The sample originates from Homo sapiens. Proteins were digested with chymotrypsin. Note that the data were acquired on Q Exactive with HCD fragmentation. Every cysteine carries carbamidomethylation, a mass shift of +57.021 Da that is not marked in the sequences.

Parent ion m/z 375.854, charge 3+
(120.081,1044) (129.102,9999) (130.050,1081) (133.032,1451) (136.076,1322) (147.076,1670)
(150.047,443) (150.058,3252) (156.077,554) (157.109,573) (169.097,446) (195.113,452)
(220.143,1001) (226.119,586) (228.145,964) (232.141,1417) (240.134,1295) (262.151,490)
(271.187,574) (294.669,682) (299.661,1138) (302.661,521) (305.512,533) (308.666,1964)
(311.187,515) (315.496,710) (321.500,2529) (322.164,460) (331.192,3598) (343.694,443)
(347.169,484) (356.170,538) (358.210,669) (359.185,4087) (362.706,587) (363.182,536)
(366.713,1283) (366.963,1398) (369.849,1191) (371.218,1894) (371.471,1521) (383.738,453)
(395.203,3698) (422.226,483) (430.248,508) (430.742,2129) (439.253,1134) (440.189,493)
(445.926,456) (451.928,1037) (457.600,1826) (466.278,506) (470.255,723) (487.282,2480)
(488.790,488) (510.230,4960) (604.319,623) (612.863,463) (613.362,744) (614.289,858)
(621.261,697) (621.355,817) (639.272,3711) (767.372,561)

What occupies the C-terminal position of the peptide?
Tyrosine, Y.

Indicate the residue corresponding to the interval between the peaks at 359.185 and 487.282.
The gap amounts to 128.097; the matching residue is lysine (K) at residue mass 128.095.

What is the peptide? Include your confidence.
RAMKEN[Deamidated]GRY, 0.99

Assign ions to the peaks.
136.076,immonium Y
228.145,b2
299.661,b5-H2O(2+)
308.666,b5(2+)
331.192,a3
359.185,b3
369.849,precursor-H2O(3+)
395.203,y3
470.255,b4-NH3
487.282,b4
510.230,y4
621.261,y5-H2O
639.272,y5
767.372,y6